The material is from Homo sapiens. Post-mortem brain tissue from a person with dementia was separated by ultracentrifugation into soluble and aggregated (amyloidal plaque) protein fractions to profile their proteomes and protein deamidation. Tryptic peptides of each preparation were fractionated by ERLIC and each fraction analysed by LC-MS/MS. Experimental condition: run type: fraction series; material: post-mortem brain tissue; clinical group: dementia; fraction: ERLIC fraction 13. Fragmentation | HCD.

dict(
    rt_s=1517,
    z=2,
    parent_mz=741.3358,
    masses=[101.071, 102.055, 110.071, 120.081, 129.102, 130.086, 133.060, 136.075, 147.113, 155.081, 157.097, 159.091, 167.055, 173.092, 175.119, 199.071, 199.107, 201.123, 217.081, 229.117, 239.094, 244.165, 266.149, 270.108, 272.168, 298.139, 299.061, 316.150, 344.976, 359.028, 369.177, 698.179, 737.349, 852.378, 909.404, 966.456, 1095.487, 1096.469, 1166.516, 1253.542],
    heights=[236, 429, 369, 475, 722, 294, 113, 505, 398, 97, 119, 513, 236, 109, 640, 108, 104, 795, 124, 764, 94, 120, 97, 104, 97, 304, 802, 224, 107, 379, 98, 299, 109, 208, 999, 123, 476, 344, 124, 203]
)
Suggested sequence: VESAWGDEQSAFR, probability 99%
Modified residues: none | Chemical formula: C64H92N18O23 | Error: -0.8 ppm | Cleavages seen: 7 of 12 | Source protein: Gap junction alpha-1 protein (GJA1, P17302) | Species: Homo sapiens | Measured neutral mass: 1480.657 Da
Peak assignments:
  909.404 y8
  201.123 a2
  229.117 b2
  175.119 y1
  159.091 immonium W
  1095.487 y9
  120.081 immonium F
  102.055 immonium E
  298.139 b3-H2O
  101.071 immonium Q
  316.150 b3
  852.378 y7
  1253.542 y11
  1166.516 y10
  217.081 int ES
  737.349 y6
  199.071 int ES-H2O
  369.177 y6^2